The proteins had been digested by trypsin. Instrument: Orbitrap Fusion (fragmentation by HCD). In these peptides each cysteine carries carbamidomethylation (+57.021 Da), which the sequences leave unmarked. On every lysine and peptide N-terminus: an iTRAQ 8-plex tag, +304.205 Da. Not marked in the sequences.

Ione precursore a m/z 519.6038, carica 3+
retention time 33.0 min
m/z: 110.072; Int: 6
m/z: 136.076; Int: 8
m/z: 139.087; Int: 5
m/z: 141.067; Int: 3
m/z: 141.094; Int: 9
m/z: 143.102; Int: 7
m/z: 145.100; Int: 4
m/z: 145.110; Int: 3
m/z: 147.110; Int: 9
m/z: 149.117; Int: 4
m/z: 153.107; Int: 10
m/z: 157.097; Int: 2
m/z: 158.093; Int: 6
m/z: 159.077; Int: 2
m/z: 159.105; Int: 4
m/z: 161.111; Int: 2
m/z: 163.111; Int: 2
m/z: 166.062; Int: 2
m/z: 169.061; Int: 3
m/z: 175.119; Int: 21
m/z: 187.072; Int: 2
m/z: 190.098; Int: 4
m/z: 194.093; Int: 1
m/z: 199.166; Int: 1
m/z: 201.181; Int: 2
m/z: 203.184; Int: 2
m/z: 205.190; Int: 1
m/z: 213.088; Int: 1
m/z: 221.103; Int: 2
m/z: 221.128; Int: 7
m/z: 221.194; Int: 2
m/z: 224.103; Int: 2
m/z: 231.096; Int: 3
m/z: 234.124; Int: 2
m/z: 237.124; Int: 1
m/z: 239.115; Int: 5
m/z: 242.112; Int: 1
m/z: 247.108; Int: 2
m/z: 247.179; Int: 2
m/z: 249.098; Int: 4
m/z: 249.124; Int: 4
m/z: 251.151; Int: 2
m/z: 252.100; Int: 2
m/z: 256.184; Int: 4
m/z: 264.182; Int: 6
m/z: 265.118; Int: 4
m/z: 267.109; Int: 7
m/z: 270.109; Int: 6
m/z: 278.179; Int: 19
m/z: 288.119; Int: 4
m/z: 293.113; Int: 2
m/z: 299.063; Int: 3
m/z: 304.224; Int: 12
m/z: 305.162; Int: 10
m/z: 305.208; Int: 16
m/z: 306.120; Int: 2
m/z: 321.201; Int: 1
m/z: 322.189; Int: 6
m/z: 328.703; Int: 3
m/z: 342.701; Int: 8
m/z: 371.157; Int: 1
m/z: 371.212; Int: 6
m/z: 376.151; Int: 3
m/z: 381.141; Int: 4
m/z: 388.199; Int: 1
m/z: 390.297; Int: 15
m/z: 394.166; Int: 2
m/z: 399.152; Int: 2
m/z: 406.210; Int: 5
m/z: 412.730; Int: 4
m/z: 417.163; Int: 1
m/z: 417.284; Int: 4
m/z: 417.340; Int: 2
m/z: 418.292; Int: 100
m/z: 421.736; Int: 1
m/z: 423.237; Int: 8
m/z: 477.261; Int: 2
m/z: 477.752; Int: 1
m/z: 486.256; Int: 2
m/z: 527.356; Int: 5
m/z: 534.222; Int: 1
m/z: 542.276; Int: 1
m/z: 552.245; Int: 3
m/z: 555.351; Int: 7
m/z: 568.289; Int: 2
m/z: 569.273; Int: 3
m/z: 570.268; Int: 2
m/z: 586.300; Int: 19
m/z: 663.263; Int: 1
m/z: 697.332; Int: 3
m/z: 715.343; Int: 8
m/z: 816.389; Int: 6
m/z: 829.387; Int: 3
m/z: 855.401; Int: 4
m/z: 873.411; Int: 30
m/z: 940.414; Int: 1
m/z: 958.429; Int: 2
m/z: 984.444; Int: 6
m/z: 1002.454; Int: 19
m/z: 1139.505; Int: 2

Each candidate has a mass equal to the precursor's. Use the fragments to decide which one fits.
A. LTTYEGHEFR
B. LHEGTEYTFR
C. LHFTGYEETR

B
The b and y ion matches total 5 for A, 17 for B and 8 for C.

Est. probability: 99%
Annotated peaks: b1 (418.292); y7 (873.411); y1 (175.119); b2++ (278.179); y4 (586.300); y8 (1002.454); a1 (390.297); y2-NH3 (305.162); b3++ (342.701); Y immonium (136.076); y5 (715.343); y3 (423.237); b2 (555.351); int. HE (267.109); int. TF-CO (221.128); y8-H2O (984.444); y6 (816.389); H immonium (110.072); y1-NH3 (158.093); b4++ (371.212); int. EGT-H2O (270.109); y2 (322.189); int. HE-CO (239.115); y3-NH3 (406.210); a2 (527.356); b5-H2O++ (412.730); y7-H2O (855.401); int. YT (265.118); int. HE-H2O (249.098); int. TF (249.124); int. EGT (288.119); y4-NH3 (569.273); y5-H2O (697.332); int. TE (231.096); int. EG-H2O (169.061); int. GT-H2O (141.067); int. YT-H2O (247.108); b6++ (486.256); y9++ (570.268); b6-H2O++ (477.261); int. EG (187.072); int. EY (293.113); int. GT (159.077); y9 (1139.505); y4-H2O (568.289); b5++ (421.736); int. TE-H2O (213.088); int. EGTE (417.163); int. YT-CO (237.124)